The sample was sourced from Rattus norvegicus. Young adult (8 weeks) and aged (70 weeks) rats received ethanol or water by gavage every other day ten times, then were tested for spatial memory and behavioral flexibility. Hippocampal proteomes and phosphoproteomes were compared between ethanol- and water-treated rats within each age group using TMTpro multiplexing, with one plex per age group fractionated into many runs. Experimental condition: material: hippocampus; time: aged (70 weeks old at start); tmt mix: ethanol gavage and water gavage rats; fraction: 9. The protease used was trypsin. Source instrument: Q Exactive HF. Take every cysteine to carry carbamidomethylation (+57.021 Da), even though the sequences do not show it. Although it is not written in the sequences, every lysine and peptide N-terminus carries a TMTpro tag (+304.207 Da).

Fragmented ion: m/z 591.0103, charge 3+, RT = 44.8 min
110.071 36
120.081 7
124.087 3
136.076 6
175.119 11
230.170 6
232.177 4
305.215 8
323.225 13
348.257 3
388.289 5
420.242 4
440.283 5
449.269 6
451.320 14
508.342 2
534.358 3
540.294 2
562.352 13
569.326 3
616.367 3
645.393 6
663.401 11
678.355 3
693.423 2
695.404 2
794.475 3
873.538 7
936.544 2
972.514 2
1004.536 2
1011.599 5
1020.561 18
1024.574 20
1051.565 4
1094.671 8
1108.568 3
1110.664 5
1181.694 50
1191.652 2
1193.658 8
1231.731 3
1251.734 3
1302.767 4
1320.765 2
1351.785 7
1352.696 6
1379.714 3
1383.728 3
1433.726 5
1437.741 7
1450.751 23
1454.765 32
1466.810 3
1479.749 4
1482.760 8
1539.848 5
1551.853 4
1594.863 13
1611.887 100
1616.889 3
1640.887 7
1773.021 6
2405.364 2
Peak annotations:
- H immonium, 110.071
- F immonium, 120.081
- y1, 175.119
- intact tag, 305.215
- b1, 420.242
- y4, 540.294
- b5++, 616.367
- b4, 1094.671
- b5, 1231.731
- b6, 1302.767
- y8, 1351.785
Top hit: DIKEHAFFR - 99%
Elemental formula: C70[13C]14H129N17[15N]4O20; Precursor mass error: +1.0 ppm; Matched intensity: 17%; Bonds covered: 5 of 8; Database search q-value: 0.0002; Precursor neutral mass: 1770.009 Da
Likely co-fragmented peptide: SGLTPLHVAAHYDNQK [z=4] - b2 449.269, y1 451.320, b3 562.352, b4 663.401, y3 693.423, b6 873.538, y6 1108.568, b10 1251.734, b12 1551.853